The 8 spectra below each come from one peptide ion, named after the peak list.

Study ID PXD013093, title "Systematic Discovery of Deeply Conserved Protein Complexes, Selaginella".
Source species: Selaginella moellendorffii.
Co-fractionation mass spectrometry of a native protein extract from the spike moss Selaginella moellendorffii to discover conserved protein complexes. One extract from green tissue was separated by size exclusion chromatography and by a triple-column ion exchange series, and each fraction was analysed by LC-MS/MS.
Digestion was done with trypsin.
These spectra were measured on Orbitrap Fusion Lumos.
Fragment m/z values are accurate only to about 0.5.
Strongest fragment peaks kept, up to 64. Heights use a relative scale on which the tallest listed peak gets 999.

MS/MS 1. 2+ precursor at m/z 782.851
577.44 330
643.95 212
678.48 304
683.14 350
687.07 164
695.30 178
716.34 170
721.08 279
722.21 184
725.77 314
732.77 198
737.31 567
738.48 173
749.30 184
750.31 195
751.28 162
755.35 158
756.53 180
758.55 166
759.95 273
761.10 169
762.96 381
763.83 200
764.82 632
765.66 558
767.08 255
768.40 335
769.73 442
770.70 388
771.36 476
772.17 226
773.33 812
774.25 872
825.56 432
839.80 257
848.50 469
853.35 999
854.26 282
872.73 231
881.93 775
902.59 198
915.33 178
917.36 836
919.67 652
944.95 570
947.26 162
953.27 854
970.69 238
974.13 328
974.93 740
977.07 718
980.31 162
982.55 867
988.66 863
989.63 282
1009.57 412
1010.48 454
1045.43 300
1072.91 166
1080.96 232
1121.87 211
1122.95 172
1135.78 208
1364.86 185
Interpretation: SIDNFYM(ox)TDSISR (90%)
Elemental formula: C66H101N17O25S
Backbone bonds with an ion: 5 of 12
Observed mass: 1563.687 Da
Peak assignments:
577.44: y5 or b5
678.48: y6
683.14: y11²⁺
774.25: parent-H2O²⁺
825.56: y7
970.69: b8-H2O or y8-H2O
988.66: y8
989.63: y8 M+1
1135.78: y9
1364.86: y11

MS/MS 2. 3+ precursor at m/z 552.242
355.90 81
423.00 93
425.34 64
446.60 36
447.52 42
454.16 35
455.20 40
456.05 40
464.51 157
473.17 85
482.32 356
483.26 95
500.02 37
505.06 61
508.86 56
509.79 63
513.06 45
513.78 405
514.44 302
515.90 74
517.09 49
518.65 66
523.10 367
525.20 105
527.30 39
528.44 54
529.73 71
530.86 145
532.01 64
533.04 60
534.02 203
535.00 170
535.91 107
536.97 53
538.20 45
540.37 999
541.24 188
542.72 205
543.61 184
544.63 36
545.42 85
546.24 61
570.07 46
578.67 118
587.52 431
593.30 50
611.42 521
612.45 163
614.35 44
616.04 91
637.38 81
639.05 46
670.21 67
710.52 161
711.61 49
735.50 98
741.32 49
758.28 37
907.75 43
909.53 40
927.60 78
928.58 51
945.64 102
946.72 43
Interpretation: NATHAM(ox)DSTVEGSYR (90%)
Elemental formula: C66H103N21O27S
Backbone bonds with an ion: 6 of 14
Taxon: Selaginella moellendorffii
Observed mass: 1653.704 Da
Peak assignments:
355.90: y6²⁺
423.00: b8²⁺
425.34: y3
464.51: b9-H2O²⁺ or y4-H2O
473.17: b9²⁺
482.32: y4
483.26: y4 M+1
523.10: b10²⁺
587.52: b11²⁺
611.42: y5
612.45: y5 M+1
616.04: b12²⁺
710.52: y6
711.61: y6 M+1
735.50: y13²⁺
945.64: b9
946.72: b9 M+1

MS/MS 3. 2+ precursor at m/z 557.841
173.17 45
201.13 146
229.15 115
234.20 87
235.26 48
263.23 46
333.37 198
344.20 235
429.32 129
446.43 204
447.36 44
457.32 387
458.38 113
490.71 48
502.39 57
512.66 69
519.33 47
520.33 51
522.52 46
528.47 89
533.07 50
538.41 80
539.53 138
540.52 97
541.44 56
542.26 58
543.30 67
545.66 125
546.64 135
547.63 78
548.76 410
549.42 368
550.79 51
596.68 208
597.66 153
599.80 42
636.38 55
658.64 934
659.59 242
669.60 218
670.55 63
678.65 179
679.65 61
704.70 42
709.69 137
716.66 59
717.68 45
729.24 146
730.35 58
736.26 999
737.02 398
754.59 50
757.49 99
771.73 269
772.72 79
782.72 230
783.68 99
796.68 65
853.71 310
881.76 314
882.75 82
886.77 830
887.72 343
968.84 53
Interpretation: DLDIVILVSK (99%)
Elemental formula: C51H91N11O16
Backbone bonds with an ion: 7 of 9
Observed mass: 1113.667 Da
Peak assignments:
229.15: b2
234.20: y2
333.37: y3
344.20: b3
429.32: a4
446.43: y4
447.36: y4 M+1
457.32: b4
458.38: b4 M+1
528.47: a5
538.41: b5-H2O
548.76: parent-H2O²⁺
658.64: y6
659.59: y6 M+1
669.60: b6
670.55: b6 M+1
771.73: y7
772.72: y7 M+1
782.72: b7
783.68: b7 M+1
881.76: b8
882.75: b8 M+1
886.77: y8
887.72: y8 M+1
968.84: b9

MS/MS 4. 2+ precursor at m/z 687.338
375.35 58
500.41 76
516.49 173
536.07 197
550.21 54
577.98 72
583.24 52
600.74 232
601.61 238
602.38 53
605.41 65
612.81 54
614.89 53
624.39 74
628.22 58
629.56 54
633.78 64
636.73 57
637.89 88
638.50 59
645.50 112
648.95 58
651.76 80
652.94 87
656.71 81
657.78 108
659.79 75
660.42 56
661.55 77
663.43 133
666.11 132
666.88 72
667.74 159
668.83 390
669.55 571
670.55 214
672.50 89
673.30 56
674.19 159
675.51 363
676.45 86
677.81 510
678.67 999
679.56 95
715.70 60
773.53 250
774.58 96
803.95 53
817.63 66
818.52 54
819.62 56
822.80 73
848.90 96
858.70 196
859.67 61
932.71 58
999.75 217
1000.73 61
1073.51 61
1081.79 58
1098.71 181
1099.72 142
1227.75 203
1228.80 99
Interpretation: RPFDEQPEVEK (99%)
Elemental formula: C60H92N16O21
Backbone bonds with an ion: 6 of 10
Observed mass: 1372.661 Da
Peak assignments:
375.35: y3
516.49: b4
601.61: y5
645.50: b5
678.67: parent-H2O²⁺
773.53: b6
774.58: b6 M+1
858.70: y7
859.67: y7 M+1
999.75: b8
1000.73: b8 M+1
1081.79: b9-NH3
1098.71: b9
1099.72: b9 M+1
1227.75: b10
1228.80: b10 M+1

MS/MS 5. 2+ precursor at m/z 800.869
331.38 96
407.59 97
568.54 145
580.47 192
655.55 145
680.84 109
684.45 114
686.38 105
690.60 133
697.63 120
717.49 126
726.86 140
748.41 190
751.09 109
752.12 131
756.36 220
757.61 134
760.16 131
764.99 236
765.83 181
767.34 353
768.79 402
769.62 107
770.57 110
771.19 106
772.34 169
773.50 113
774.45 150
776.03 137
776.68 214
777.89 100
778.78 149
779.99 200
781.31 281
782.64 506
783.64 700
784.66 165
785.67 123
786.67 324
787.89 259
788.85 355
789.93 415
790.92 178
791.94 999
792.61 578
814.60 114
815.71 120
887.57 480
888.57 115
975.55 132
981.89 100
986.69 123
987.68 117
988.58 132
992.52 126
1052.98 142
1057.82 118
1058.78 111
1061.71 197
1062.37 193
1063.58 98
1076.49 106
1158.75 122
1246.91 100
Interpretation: QQVSTAVTYDDAM(ox)R (90%)
Elemental formula: C65H105N19O26S
Backbone bonds with an ion: 1 of 13
Taxon: Selaginella moellendorffii
Observed mass: 1599.723 Da
Peak assignments:
791.94: parent-H2O²⁺
887.57: y7
888.57: y7 M+1
1076.49: b10-NH3

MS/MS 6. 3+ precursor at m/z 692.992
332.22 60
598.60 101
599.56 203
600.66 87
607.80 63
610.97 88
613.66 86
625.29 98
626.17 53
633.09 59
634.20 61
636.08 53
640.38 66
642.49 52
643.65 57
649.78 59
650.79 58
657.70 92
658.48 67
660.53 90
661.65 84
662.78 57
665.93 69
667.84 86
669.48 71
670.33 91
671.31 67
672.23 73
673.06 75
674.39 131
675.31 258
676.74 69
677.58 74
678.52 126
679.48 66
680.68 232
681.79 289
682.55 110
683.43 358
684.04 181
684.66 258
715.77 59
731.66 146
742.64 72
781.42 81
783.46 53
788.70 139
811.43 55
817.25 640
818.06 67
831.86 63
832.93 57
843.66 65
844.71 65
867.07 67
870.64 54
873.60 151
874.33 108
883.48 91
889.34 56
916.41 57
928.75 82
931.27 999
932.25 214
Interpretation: SEDLGNVIDAVM(ox)NGEEGRR (90%)
Elemental formula: C82H137N27O34S
Backbone bonds with an ion: 7 of 18
Observed mass: 2075.954 Da
Peak assignments:
332.22: b3
625.29: y11²⁺
681.79: y12²⁺
731.66: y13²⁺
788.70: y14²⁺
817.25: y7 or y15²⁺
873.60: y16²⁺
874.33: b17²⁺
931.27: y17²⁺

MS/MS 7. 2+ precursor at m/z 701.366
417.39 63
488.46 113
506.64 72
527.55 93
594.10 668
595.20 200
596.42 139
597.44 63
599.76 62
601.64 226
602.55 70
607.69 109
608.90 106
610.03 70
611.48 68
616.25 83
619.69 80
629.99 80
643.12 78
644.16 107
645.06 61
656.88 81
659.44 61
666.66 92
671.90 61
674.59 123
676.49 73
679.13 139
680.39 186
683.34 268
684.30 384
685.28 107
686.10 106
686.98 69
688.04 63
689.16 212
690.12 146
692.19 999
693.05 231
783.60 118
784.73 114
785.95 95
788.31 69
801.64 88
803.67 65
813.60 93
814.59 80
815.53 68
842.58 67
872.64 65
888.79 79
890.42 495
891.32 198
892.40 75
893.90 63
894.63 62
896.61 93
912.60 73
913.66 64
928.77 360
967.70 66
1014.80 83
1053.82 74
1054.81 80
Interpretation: EEESNLVLALER (90%)
Elemental formula: C59H100N16O23
Backbone bonds with an ion: 4 of 11
Taxon: Selaginella moellendorffii
Observed mass: 1400.717 Da
Peak assignments:
417.39: y3
488.46: y4
683.34: y6-NH3
684.30: b6-H2O
692.19: parent-H2O²⁺
813.60: y7
1014.80: y9

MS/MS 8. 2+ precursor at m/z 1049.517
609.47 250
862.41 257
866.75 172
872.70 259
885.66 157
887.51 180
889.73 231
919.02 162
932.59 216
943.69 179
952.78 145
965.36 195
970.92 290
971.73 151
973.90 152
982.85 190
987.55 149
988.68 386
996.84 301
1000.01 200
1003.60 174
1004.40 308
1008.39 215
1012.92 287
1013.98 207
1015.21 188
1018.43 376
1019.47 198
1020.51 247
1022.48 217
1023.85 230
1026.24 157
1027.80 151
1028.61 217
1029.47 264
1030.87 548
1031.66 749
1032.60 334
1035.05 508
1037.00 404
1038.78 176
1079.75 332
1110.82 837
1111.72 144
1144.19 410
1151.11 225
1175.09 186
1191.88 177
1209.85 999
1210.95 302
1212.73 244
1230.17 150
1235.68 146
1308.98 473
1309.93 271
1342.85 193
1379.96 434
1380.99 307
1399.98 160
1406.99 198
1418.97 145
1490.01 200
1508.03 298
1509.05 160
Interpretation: FNTDLQAVVDEWASSLFR (99%)
Elemental formula: C95H140N24O30
Backbone bonds with an ion: 8 of 17
Observed mass: 2097.019 Da
Peak assignments:
609.47: y5
866.75: y7
872.70: b8-NH3
889.73: b8
988.68: b9
1110.82: y9
1111.72: y9 M+1
1209.85: y10
1210.95: y10 M+1
1308.98: y11
1309.93: y11 M+1
1379.96: y12
1380.99: y12 M+1
1418.97: b12
1490.01: b13
1508.03: y13
1509.05: y13 M+1